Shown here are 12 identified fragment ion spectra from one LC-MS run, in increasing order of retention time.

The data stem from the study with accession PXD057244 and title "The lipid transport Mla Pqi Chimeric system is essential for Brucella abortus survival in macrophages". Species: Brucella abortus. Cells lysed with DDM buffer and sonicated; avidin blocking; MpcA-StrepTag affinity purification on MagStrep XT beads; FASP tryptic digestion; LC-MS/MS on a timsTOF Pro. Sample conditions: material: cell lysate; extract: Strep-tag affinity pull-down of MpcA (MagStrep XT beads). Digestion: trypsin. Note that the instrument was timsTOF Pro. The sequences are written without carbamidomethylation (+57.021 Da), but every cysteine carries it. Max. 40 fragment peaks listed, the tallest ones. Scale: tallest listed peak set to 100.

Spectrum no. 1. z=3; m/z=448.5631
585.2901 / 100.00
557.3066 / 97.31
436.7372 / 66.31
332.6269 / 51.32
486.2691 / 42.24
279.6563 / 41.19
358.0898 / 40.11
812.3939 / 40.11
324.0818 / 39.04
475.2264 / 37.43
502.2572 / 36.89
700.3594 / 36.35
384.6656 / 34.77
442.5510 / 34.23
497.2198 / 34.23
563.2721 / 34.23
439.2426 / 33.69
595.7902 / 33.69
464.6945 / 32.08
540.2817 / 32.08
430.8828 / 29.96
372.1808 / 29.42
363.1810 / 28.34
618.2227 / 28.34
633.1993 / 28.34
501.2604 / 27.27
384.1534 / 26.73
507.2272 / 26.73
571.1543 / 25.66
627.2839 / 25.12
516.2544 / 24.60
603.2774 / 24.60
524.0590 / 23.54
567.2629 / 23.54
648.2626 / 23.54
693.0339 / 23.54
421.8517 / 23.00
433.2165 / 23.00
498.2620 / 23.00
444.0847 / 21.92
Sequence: ADREIPESDRR
Assignment confidence: 90%
PTMs: none; Molecular formula: C53H90N20O21; Precursor mass error: +6.3 ppm; Share of listed intensity explained: 27%; Order not fixed by the main ion series: A1-R3, P6-D9
Labelled peaks: 436.7372: y7 2+; 442.5510: parent-H2O 3+; 501.2604: y8 2+; 507.2272: b9 2+; 516.2544: y4-NH3; 557.3066: a5; 585.2901: b5

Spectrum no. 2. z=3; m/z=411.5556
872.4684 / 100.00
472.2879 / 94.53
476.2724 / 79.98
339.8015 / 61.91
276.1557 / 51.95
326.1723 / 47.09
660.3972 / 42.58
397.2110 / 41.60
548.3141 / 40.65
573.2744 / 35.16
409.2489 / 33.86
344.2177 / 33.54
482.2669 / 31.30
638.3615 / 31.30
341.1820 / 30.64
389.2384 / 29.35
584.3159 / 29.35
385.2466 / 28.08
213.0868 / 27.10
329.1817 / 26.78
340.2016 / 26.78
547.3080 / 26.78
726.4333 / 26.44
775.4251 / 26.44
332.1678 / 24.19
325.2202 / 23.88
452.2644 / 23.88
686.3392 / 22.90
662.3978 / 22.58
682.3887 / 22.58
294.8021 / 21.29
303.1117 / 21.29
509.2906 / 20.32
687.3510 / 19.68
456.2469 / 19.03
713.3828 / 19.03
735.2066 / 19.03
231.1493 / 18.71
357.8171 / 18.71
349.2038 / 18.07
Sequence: MTKPDLASLEK
Assignment confidence: 99%
PTMs: none; Molecular formula: C53H93N13O18S; Precursor mass error: -2.6 ppm; Share of listed intensity explained: 40%; Order not fixed by the main ion series: M1-K3, E10-K11
Labelled peaks: 276.1557: y2; 326.1723: internal PDL; 341.1820: internal KPD; 385.2466: internal LASL; 389.2384: y3; 397.2110: internal PDLA; 476.2724: y4; 547.3080: y5; 573.2744: b5; 660.3972: y6; 775.4251: y7; 872.4684: y8

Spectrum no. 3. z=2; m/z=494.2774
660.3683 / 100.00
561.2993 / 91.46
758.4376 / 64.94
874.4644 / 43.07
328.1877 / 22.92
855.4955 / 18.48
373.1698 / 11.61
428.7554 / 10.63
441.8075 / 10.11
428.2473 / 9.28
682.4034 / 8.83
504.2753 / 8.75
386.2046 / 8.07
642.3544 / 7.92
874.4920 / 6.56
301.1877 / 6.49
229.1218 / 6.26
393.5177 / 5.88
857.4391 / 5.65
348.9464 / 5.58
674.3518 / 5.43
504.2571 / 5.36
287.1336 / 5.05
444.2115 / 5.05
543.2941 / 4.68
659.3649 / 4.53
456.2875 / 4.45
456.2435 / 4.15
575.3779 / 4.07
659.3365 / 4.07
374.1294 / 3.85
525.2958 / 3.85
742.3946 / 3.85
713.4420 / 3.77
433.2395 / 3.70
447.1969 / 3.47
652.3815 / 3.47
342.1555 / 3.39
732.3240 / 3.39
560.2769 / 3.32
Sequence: LDVVGTVER
Assignment confidence: 99%
PTMs: none; Molecular formula: C42H74N12O15; Precursor mass error: +0.6 ppm; Share of listed intensity explained: 57%; Order not fixed by the main ion series: T6-R9
Labelled peaks: 229.1218: b2; 287.1336: y2-NH3; 328.1877: b3; 386.2046: y3-NH3; 504.2753: y4; 543.2941: y5-H2O; 561.2993: y5; 642.3544: y6-H2O; 660.3683: y6; 857.4391: y8-NH3; 874.4644: y8

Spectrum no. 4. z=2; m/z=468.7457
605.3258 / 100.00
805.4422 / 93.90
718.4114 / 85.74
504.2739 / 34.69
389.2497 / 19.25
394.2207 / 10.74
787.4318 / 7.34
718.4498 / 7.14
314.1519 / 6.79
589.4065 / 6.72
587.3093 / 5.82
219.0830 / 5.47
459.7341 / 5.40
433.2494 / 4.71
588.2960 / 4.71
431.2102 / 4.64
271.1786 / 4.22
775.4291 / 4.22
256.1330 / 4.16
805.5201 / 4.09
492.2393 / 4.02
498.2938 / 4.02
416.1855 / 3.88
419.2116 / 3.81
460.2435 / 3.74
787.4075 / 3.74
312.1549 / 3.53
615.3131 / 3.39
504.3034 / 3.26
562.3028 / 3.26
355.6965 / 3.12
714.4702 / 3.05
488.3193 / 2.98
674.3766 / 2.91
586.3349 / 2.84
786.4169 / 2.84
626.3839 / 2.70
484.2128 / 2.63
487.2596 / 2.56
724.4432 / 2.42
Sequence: MSLTDTIR
Assignment confidence: 99%
PTMs: none; Molecular formula: C38H69N11O14S; Precursor mass error: +2.4 ppm; Share of listed intensity explained: 80%; Order not fixed by the main ion series: T6-R8
Labelled peaks: 219.0830: b2; 271.1786: y2-NH3; 314.1519: b3-H2O; 389.2497: y3; 394.2207: y7-H2O 2+; 459.7341: parent-H2O 2+; 487.2596: y4-NH3; 504.2739: y4; 587.3093: y5-H2O; 588.2960: y5-NH3; 605.3258: y5; 718.4114: y6; 787.4318: y7-H2O; 805.4422: y7

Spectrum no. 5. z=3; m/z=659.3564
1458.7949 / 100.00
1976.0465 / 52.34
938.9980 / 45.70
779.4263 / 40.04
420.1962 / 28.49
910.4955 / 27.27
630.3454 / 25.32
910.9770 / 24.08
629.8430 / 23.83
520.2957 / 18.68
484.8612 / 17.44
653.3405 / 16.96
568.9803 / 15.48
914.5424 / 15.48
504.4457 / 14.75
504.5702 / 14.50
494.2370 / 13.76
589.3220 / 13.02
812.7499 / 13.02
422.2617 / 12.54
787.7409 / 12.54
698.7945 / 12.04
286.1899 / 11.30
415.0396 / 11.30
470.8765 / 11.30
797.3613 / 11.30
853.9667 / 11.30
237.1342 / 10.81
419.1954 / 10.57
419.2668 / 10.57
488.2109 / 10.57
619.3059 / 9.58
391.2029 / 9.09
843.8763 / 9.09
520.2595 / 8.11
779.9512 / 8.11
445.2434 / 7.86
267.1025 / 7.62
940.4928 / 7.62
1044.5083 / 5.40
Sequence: VGDFVSIQESAPISKDKR
Assignment confidence: 90%
PTMs: none; Molecular formula: C86H142N24O29; Precursor mass error: +5.0 ppm; Share of listed intensity explained: 55%; Order not fixed by the main ion series: S6-I7, Q8-S10, P12-R18
Labelled peaks: 286.1899: y2-NH3; 419.1954: b4; 422.2617: y7 2+; 568.9803: y15 3+; 629.8430: y11 2+; 630.3454: y11 2+ M+1; 653.3405: parent-H2O 3+; 779.4263: y14 2+; 910.4955: y16 2+; 914.5424: y8; 938.9980: y17 2+; 1044.5083: b10-H2O; 1458.7949: y13; 1976.0465: parent

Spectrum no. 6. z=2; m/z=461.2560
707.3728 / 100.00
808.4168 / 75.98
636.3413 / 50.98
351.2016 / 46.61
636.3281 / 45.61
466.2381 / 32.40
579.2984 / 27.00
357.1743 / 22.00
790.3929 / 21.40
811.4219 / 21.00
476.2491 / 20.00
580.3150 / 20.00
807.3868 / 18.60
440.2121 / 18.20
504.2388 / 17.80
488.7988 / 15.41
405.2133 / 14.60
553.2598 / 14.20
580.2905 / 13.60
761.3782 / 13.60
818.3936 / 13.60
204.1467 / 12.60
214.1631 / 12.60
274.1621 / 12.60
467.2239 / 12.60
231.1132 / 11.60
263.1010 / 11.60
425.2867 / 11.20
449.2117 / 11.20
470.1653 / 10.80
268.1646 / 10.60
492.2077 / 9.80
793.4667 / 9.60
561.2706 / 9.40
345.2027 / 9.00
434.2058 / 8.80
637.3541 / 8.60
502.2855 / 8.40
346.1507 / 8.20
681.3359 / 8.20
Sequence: ITAGIDFGK
Assignment confidence: 99%
PTMs: none; Molecular formula: C42H68N10O13; Precursor mass error: +0.8 ppm; Share of listed intensity explained: 43%; Order not fixed by the main ion series: G4-I5, F7-K9
Labelled peaks: 268.1646: b3-H2O; 351.2016: y3; 357.1743: internal AGID; 449.2117: y4-NH3; 466.2381: y4; 636.3413: y6; 707.3728: y7; 808.4168: y8

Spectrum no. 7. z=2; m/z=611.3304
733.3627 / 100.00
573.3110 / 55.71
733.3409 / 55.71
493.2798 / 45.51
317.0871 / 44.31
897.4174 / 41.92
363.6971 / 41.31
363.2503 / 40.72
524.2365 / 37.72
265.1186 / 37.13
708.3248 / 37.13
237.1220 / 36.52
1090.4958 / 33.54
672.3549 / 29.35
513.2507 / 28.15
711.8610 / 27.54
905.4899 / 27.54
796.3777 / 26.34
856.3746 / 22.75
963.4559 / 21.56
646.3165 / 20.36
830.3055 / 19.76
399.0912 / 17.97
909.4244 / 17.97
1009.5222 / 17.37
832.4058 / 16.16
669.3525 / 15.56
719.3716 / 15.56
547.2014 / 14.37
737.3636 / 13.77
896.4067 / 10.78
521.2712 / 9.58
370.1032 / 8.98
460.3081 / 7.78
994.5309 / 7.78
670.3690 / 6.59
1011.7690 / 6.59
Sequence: LVIYPDNM[Oxidation]LK
Assignment confidence: 90%
PTMs: oxidation on M8; Molecular formula: C56H92N12O16S; Precursor mass error: -1.0 ppm; Share of listed intensity explained: 15%; Order not fixed by the main ion series: L1-V2, P5-D6, N7-K10
Labelled peaks: 521.2712: y4; 669.3525: y6-CH4SO; 733.3627: y6; 896.4067: y7; 1009.5222: y8

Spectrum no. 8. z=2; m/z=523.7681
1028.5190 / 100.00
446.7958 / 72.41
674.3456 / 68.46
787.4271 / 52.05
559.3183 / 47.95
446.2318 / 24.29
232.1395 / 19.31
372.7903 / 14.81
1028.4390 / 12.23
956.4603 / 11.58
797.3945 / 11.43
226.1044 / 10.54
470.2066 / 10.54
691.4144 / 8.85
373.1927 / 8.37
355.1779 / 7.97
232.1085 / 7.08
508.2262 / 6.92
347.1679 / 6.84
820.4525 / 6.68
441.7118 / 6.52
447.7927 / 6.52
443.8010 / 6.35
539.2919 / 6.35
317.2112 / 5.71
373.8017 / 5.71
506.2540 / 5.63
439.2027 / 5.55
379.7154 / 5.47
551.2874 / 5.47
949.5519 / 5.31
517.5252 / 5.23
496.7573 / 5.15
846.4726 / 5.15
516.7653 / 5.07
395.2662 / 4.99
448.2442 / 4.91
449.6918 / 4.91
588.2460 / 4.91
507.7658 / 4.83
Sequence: QMLDLVDGR
Assignment confidence: 99%
PTMs: none; Molecular formula: C43H75N13O15S; Precursor mass error: -0.9 ppm; Share of listed intensity explained: 43%; Order not fixed by the main ion series: Q1-M2, G8-R9
Labelled peaks: 232.1085: a2; 232.1395: y2; 347.1679: y3; 355.1779: b3-H2O; 373.1927: b3; 446.2318: y4; 470.2066: b4-H2O; 559.3183: y5; 674.3456: y6; 787.4271: y7; 797.3945: b7-H2O

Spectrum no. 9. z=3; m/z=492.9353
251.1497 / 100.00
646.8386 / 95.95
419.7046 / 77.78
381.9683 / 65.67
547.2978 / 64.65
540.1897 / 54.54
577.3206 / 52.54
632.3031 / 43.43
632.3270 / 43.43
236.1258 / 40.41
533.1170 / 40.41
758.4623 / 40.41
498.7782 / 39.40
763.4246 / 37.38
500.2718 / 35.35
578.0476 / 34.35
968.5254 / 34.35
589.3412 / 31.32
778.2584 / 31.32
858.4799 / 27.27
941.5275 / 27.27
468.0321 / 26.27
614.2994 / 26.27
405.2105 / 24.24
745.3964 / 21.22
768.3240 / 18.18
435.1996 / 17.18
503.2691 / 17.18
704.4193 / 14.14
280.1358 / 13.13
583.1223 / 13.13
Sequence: AIEAPHLLEPVCK
Assignment confidence: 90%
PTMs: only the fixed ones; Molecular formula: C66H109N17O19S; Precursor mass error: +2.3 ppm; Share of listed intensity explained: 19%; Order not fixed by the main ion series: A1-I2, E3-H6, P10-K13
Labelled peaks: 503.2691: y4; 614.2994: y5-H2O; 632.3031: y5; 646.8386: y11 2+; 745.3964: y6; 858.4799: y7

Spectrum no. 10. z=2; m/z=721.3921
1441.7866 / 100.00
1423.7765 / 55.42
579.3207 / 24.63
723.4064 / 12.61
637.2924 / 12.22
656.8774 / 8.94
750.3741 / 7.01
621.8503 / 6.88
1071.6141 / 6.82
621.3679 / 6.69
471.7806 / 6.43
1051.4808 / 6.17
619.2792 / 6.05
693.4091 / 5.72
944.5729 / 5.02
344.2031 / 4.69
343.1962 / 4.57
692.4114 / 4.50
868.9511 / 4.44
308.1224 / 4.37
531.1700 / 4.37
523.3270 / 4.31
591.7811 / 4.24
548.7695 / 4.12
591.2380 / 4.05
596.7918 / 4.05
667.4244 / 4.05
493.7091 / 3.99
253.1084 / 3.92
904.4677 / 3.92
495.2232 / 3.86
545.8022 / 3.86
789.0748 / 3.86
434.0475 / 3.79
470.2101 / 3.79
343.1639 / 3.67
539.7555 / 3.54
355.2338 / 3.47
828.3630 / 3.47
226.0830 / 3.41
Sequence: EAGIEHLIFVTGR
Assignment confidence: 99%
PTMs: none; Molecular formula: C65H104N18O19; Precursor mass error: -2.0 ppm; Share of listed intensity explained: 48%; Order not fixed by the main ion series: A2-I4, F9-R13
Labelled peaks: 471.7806: y8 2+; 579.3207: y5; 619.2792: b6-H2O; 637.2924: b6; 656.8774: y12 2+; 692.4114: y6; 750.3741: b7; 1071.6141: y9; 1441.7866: parent

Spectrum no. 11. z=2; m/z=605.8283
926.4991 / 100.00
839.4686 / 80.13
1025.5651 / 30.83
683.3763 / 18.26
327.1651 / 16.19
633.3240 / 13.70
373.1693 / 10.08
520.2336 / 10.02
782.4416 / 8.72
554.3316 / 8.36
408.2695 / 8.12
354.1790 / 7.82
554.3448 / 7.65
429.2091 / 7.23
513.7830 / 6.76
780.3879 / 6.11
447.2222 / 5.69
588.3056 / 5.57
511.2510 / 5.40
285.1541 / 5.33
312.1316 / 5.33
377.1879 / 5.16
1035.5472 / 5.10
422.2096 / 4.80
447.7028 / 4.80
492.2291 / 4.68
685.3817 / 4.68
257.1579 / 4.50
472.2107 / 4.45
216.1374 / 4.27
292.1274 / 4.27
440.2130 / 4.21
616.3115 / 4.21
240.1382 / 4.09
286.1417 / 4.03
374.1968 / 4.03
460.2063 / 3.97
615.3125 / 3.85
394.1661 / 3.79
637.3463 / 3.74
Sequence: ANVSGVEFLFK
Assignment confidence: 99%
PTMs: none; Molecular formula: C57H87N13O16; Precursor mass error: +2.2 ppm; Share of listed intensity explained: 65%; Order not fixed by the main ion series: A1-N2, F8-K11
Labelled peaks: 257.1579: a3; 285.1541: b3; 286.1417: internal GVE; 354.1790: b4-H2O; 373.1693: internal SGVE; 429.2091: b5; 511.2510: b6-NH3; 554.3316: y4; 683.3763: y5; 782.4416: y6; 839.4686: y7; 926.4991: y8; 1025.5651: y9

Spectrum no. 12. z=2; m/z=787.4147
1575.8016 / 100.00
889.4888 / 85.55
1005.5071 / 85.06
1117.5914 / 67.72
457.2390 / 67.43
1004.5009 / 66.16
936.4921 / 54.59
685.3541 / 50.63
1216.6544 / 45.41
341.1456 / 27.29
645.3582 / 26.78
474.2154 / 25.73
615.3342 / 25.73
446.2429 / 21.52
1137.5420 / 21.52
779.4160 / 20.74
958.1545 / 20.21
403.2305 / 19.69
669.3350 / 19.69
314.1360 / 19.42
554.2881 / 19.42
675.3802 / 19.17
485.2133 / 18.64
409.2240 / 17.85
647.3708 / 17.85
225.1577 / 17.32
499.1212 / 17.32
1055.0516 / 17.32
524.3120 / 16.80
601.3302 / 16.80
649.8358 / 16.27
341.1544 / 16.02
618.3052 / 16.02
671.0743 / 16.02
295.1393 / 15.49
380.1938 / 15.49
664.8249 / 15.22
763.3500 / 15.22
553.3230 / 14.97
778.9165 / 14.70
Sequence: SVGNVIDPFELVER
Assignment confidence: 90%
PTMs: none; Molecular formula: C70H112N18O23; Precursor mass error: +0.0 ppm; Share of listed intensity explained: 41%; Order not fixed by the main ion series: S1-N4, P8-F9, E10-L11, V12-R14
Labelled peaks: 341.1456: b4-NH3; 403.2305: y3; 457.2390: b5; 645.3582: y5; 685.3541: b7; 778.9165: parent-NH3 2+; 779.4160: parent-NH3 2+ M+1; 889.4888: y7; 1004.5009: y8; 1117.5914: y9; 1216.6544: y10